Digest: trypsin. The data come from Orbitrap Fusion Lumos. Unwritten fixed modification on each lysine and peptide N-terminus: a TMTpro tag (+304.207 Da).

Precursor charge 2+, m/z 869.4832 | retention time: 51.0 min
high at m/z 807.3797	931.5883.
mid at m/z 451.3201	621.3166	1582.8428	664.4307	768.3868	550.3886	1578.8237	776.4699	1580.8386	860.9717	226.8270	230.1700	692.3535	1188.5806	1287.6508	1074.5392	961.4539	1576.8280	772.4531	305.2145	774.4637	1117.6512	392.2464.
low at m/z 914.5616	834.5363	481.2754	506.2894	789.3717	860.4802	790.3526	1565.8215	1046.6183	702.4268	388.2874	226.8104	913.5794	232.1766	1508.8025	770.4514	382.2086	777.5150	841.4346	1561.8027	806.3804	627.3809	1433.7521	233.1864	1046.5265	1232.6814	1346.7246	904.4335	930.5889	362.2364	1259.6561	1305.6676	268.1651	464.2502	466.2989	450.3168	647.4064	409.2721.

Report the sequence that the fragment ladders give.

From precursor m/z 869.4832 and charge 2+, the neutral mass comes to 1736.952 Da.

The y ions, taken from the C-terminus, build up from water plus a proton (19.018):
y1 451.3201: +432.3023 = K(+304.21)
y2 550.3886: +99.0685 = V
y3 664.4307: +114.0421 = N
y4 777.5150: +113.0843 = L/I
y5 834.5363: +57.0213 = G
y6 931.5883: +97.0520 = P
y7 1046.6183: +115.0300 = D
y8 1117.6512: +71.0329 = A
y9 1232.6814: +115.0302 = D
y10 1346.7246: +114.0432 = N
Delta mass, final y ion to intact peptide (MH+): 391.23 = S with the terminal +304.21

With a proton (1.007) as the starting point, the b ladder from the N-terminus reads:
b1 392.2464: +391.2391 = S with the terminal +304.21
b2 506.2894: +114.0430 = N
b3 621.3166: +115.0272 = D
b4 692.3535: +71.0369 = A
b5 807.3797: +115.0262 = D
b6 904.4335: +97.0538 = P
b7 961.4539: +57.0204 = G
b8 1074.5392: +113.0853 = L/I
b9 1188.5806: +114.0414 = N
b10 1287.6508: +99.0702 = V
MH+ - H2O - last b ion: 432.30 = K(+304.21)

The matching peptide is SNDADPGLNVK; 1736.955 Da is its calculated mass. Note that the steps do not separate L from I.

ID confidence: 99%
Fragment assignments: {"807.3797": "b5", "931.5883": "y6", "451.3201": "y1", "621.3166": "b3", "664.4307": "y3", "550.3886": "y2", "860.9717": "p-NH3++", "692.3535": "b4", "1188.5806": "b9", "1287.6508": "b10", "1074.5392": "b8", "961.4539": "b7", "305.2145": "cleaved tag", "1117.6512": "y8", "392.2464": "b1", "914.5616": "y6-NH3", "834.5363": "y5", "481.2754": "internal PGLNV", "506.2894": "b2", "789.3717": "b5-H2O", "860.4802": "p-H2O++", "790.3526": "b5-NH3", "1046.6183": "y7", "382.2086": "internal PGLN", "777.5150": "y4", "1232.6814": "y9", "1346.7246": "y10", "904.4335": "b6", "1259.6561": "a10", "268.1651": "internal PGL", "466.2989": "y6++", "647.4064": "y3-NH3"}